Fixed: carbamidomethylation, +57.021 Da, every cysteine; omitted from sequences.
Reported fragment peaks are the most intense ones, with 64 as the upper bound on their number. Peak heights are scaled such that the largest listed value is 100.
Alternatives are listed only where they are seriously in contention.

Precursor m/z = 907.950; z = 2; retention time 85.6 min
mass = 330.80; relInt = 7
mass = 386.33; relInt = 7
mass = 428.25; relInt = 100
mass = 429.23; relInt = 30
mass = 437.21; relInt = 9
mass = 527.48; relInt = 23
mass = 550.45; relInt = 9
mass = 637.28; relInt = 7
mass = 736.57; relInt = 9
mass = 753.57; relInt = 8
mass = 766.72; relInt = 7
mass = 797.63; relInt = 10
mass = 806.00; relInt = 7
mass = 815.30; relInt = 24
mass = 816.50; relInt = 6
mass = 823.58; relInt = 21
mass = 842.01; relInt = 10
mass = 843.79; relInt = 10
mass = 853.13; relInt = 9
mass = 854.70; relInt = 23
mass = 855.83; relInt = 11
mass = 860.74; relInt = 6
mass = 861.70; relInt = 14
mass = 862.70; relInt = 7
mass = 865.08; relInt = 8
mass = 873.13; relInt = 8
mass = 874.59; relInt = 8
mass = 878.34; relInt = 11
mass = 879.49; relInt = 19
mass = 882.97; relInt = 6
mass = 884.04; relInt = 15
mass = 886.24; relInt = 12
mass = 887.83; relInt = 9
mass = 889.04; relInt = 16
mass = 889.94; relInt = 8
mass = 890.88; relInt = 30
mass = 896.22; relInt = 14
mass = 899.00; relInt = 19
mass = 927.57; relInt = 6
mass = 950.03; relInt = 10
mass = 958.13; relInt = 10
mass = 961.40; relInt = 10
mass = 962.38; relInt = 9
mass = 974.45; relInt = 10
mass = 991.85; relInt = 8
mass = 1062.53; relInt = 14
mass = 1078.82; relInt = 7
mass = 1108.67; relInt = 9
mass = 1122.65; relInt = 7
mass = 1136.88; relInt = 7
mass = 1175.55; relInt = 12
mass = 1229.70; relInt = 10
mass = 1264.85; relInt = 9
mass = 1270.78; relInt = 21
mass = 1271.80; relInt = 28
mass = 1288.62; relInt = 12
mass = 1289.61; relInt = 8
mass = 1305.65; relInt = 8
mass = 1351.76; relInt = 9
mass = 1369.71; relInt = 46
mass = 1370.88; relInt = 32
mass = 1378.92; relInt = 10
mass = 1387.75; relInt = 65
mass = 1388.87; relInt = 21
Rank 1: GTDYDM[Oxidation]DFTLLVPALK
How sure: 0.99
Chemical formula: C82H127N17O27S
Calculated monoisotopic mass: 1813.8808 Da
Matched intensity: 50%
Organism: Mus musculus
Precursor neutral mass: 1813.885 Da
Residues the ladder does not order: T2-Y4, D5-F8, P13-K16
Ions assigned: 428.25 = y4; 527.48 = y5 +V; 753.57 = y7 +LL; 854.70 = y8 +T; 1378.92 = y12; 879.49 = y15^2+ +TDY; 437.21 = b4; 961.40 = b8; 1062.53 = b9 +T; 1175.55 = b10 +L; 1288.62 = b11 +L; 1387.75 = b12 +V; 736.57 = y7-17; 1369.71 = b12-18; 899.00 = prec-18^2+; 429.23 = y4 13C; 855.83 = y8 13C; 1289.61 = b11 13C; 1370.88 = b12-18 13C; 1388.87 = b12 13C

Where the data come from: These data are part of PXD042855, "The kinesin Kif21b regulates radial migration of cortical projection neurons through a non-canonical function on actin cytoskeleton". The sample comes from Mus musculus. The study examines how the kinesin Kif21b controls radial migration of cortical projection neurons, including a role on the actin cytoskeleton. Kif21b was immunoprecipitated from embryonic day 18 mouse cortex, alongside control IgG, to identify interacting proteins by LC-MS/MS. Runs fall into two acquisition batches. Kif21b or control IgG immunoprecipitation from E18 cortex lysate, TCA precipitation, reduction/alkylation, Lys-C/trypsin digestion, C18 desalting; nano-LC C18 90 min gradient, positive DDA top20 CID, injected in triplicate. Sample conditions: material: brain cortex; time: embryonic day 18. Enzymatic digestion was performed using trypsin. Fragmentation was carried out by CID, with Orbitrap Exploris 480 as the instrument. Fragment tolerance: 0.5 m/z.